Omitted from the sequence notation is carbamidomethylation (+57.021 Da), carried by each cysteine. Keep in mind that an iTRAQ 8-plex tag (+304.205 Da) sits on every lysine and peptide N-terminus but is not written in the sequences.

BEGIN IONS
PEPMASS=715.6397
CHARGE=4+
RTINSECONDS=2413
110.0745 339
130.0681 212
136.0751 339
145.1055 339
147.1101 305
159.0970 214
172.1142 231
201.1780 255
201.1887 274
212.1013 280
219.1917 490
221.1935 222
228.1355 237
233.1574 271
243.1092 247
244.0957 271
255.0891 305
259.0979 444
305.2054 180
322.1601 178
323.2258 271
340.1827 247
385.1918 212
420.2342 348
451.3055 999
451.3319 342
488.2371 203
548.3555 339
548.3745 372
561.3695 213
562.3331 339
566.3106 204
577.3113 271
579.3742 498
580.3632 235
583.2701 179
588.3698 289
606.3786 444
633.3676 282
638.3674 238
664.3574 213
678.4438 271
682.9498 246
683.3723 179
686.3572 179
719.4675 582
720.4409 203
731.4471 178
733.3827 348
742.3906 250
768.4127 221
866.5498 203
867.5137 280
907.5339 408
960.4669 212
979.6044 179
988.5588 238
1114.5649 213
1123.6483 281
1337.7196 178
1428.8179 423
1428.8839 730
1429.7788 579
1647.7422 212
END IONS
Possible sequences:
#1 SLTIFIEDNQTGSEITQVQK | fairly high
Chemical formula: C111[13C]14H207N31[15N]2O42 | Cleavages seen: 7 of 19 | Stretches of unproven order: S1-T3, F5-I6, E7-N9, Q10-I15, T16-Q17, Q19-K20
Peak annotations: 579.3742 -> y2; 588.3698 -> b3-H2O; 606.3786 -> b3; 638.3674 -> y9-H2O++; 678.4438 -> y3; 719.4675 -> b4; 907.5339 -> y5; 979.6044 -> b6; 1337.7196 -> b9

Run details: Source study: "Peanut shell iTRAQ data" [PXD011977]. Taxonomy: Arachis hypogaea. Recorded for this sample: run type: fraction series; material: shell; extract: high-pH reversed-phase peptide fraction; itraq channels: mixed treatment conditions. Cleavage enzyme: trypsin. MS/MS acquired on TripleTOF 5600.